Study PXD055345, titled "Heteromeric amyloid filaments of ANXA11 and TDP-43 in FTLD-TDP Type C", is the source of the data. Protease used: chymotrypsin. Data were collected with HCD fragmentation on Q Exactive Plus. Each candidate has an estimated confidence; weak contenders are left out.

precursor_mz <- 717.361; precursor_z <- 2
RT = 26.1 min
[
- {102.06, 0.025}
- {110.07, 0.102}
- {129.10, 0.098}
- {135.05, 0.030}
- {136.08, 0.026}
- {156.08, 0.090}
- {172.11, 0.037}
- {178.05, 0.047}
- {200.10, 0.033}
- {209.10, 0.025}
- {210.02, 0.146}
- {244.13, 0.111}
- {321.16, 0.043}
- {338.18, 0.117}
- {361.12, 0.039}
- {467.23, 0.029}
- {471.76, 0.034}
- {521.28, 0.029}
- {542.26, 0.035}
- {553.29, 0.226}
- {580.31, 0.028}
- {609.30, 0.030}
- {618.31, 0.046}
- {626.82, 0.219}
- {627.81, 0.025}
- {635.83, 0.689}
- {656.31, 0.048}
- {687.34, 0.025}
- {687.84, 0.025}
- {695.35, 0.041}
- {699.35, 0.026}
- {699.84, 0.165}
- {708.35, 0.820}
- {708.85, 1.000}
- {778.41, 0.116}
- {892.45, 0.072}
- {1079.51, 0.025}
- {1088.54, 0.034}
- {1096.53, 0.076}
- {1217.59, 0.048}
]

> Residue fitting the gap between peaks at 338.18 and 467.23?
Peak-to-peak difference 129.05; matches glutamate (E), residue mass 129.04.

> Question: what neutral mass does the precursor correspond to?
1432.707 Da, calculated as (m/z − 1.00728) × 2.

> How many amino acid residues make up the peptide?
Residues: 12.

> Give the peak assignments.
338.18 → y2 +RY
467.23 → y3 +E
580.31 → y4 +L
778.41 → y6 +PT
892.45 → y7 +N
553.29 → y9++ +GR
200.10 → b2 +QA
542.26 → b5 +EGR
656.31 → b6 +N
1096.53 → b10
626.82 → b11++ +R
321.16 → y2-NH3
1088.54 → y9-NH3
1217.59 → y10-NH3
609.30 → y10-NH3++
1079.51 → b10-NH3
618.31 → b11-NH3++
172.11 → a2
708.35 → precursor-H2O++
708.85 → precursor-NH3++
102.06 → Imm-E
136.08 → Imm-Y

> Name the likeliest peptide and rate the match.
QAEGRNPTLERY, probability 0.99

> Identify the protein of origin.
Neurochondrin (NCDN, Q9UBB6), residues 28 to 39.

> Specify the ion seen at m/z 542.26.
m/z: 542.26 | Ion: b5 | Description: the first 5 residues (QAEGR), charge 1+

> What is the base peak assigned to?
Peak at m/z 708.85, assigned precursor-NH3++: the whole peptide after loss of ammonia.